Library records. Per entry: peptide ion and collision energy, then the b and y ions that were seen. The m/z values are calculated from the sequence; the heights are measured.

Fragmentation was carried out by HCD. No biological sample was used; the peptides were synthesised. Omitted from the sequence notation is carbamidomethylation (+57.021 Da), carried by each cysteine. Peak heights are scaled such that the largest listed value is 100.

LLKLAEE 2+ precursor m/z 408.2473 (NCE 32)
702.403: 57.0 = y6; 668.434: 8.0 = b6; 589.319: 100.0 = y5; 539.392: 11.0 = b5; 468.354: 18.0 = b4;
461.224: 12.0 = y4; 355.270: 30.0 = b3; 348.140: 8.0 = y3; 295.163: 21.0 = y5(2+); 277.103: 13.0 = y2;
227.175: 36.0 = b2; 148.060: 74.0 = y1

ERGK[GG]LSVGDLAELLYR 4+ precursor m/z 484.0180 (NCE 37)
1169.627: 2.0 = b10; 1056.543: 24.0 = b9; 1049.563: 4.0 = y9; 941.516: 6.0 = b8; 884.495: 9.0 = b7;
877.514: 2.0 = y7; 785.426: 12.0 = b6; 764.430: 16.0 = y6; 698.394: 15.0 = b5; 693.393: 53.0 = y5;
620.836: 3.0 = b11(2+); 585.310: 18.0 = b4; 564.350: 73.0 = y4; 528.775: 20.0 = b9(2+); 525.285: 1.0 = y9(2+);
496.774: 2.0 = y8(2+); 471.262: 5.0 = b8(2+); 451.266: 100.0 = y3; 442.751: 6.0 = b7(2+); 393.217: 3.0 = b6(2+);
349.701: 2.0 = b5(2+); 338.182: 73.0 = y2; 293.159: 1.0 = b4(2+); 282.679: 3.0 = y4(2+); 226.137: 4.0 = y3(2+);
175.119: 38.0 = y1

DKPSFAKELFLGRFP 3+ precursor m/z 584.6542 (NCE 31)
1324.741: 1.0 = y11; 1177.673: 4.0 = y10; 1106.636: 7.0 = y9; 1016.541: 1.0 = b9; 978.541: 18.0 = y8;
903.457: 2.0 = b8; 849.498: 21.0 = y7; 774.414: 5.0 = b7; 754.917: 100.0 = y13(2+); 745.412: 2.0 = b13(2+);
736.414: 36.0 = y6; 706.390: 16.0 = y12(2+); 662.874: 9.0 = y11(2+); 646.320: 3.0 = b6; 589.346: 36.0 = y5;
582.308: 1.0 = b10(2+); 553.821: 4.0 = y9(2+); 508.774: 3.0 = b9(2+); 476.262: 35.0 = y4; 452.232: 2.0 = b8(2+);
419.240: 2.0 = y3; 341.182: 1.0 = b3; 295.176: 2.0 = y5(2+); 263.139: 3.0 = y2; 244.129: 17.0 = b2;
116.071: 3.0 = y1

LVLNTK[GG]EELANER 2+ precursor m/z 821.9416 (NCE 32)
1430.723: 30.0 = y11; 1317.639: 56.0 = y10; 1203.596: 56.0 = y9; 1102.549: 61.0 = y8; 860.411: 100.0 = y7;
731.368: 45.0 = y6; 715.865: 12.0 = y11(2+); 659.323: 15.0 = y10(2+); 602.326: 44.0 = y5; 551.778: 9.0 = y8(2+);
489.242: 28.0 = y4; 440.287: 9.0 = b4; 418.204: 20.0 = y3; 326.244: 11.0 = b3; 213.160: 64.0 = b2;
175.119: 32.0 = y1

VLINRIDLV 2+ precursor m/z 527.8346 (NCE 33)
955.594: 23.0 = y8; 937.583: 9.0 = b8; 842.509: 100.0 = y7; 824.499: 36.0 = b7; 729.425: 31.0 = y6;
709.472: 2.0 = b6; 615.382: 3.0 = y5; 596.388: 4.0 = b5; 412.753: 2.0 = b7(2+); 231.170: 5.0 = y2;
213.160: 25.0 = b2; 118.086: 9.0 = y1

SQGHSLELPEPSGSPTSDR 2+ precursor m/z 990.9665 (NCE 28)
1571.755: 5.6 = y15; 1484.723: 5.6 = y14; 1371.639: 16.7 = y13; 1242.596: 27.8 = y12; 1129.512: 100.0 = y11;
1078.516: 16.7 = b10; 903.417: 38.9 = y9; 883.421: 16.7 = y17(2+); 854.910: 11.1 = y16(2+); 852.421: 72.2 = b8;
739.337: 33.3 = b7; 610.294: 16.7 = b6; 575.278: 11.1 = y5; 497.210: 16.7 = b5; 410.178: 16.7 = b4;
175.119: 11.1 = y1

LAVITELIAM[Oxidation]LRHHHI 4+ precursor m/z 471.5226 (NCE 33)
1030.536: 5.0 = y8; 812.464: 7.0 = y6; 800.443: 8.0 = y13(2+); 743.901: 36.0 = y12(2+); 740.455: 4.0 = b7;
699.380: 5.0 = y5; 693.377: 14.0 = y11(2+); 628.856: 38.0 = y10(2+); 627.371: 13.0 = b6; 572.314: 93.0 = y9(2+);
515.772: 100.0 = y8(2+); 498.329: 6.0 = b5; 496.270: 21.0 = y12(3+); 480.253: 9.0 = y7(2+); 406.220: 13.0 = y3;
397.281: 10.0 = b4; 344.184: 13.0 = y8(3+); 284.197: 40.0 = b3; 269.161: 56.0 = y2; 185.128: 32.0 = b2;
136.078: 4.0 = y3(3+); 132.102: 8.0 = y1

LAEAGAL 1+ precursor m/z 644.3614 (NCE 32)
531.277: 14.0 = y6; 513.267: 23.0 = b6; 460.240: 9.0 = y5; 442.230: 39.0 = b5; 385.208: 28.0 = b4;
331.198: 14.0 = y4; 314.171: 89.0 = b3; 260.160: 13.0 = y3; 203.139: 21.0 = y2; 185.128: 100.0 = b2;
132.102: 17.0 = y1

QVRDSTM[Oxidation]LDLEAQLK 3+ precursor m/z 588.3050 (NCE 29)
1076.566: 3.0 = y9; 1062.488: 17.0 = b9; 947.461: 4.0 = b8; 929.530: 56.0 = y8; 834.377: 47.0 = b7;
816.446: 100.0 = y7; 768.390: 11.0 = y13(2+); 701.419: 79.0 = y6; 687.342: 35.0 = b6; 588.335: 83.0 = y5;
586.294: 6.0 = b5; 538.786: 3.0 = y9(2+); 531.748: 22.0 = b9(2+); 474.234: 2.0 = b8(2+); 459.293: 44.0 = y4;
417.692: 21.0 = b7(2+); 388.255: 7.0 = y3; 384.235: 2.0 = b3; 351.213: 3.0 = y6(2+); 344.175: 2.0 = b6(2+);
260.197: 16.0 = y2; 228.134: 2.0 = b2; 147.113: 10.0 = y1

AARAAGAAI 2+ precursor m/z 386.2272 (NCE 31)
640.353: 64.0 = b8; 629.373: 1.0 = y7; 569.315: 100.0 = b7; 498.278: 28.0 = b6; 441.257: 4.0 = b5;
370.220: 3.0 = b4; 299.183: 6.0 = b3; 285.161: 2.0 = b7(2+); 203.139: 20.0 = y2; 143.081: 3.0 = b2;
132.102: 65.0 = y1

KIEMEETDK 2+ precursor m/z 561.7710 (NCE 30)
994.440: 68.8 = y8; 976.429: 16.1 = b8; 881.356: 100.0 = y7; 861.402: 5.4 = b7; 760.355: 7.5 = b6;
752.313: 28.0 = y6; 621.273: 9.7 = y5; 502.269: 5.4 = b4; 492.230: 10.7 = y4; 371.229: 5.4 = b3;
363.187: 18.3 = y3; 262.140: 9.7 = y2; 242.186: 12.9 = b2; 147.113: 12.9 = y1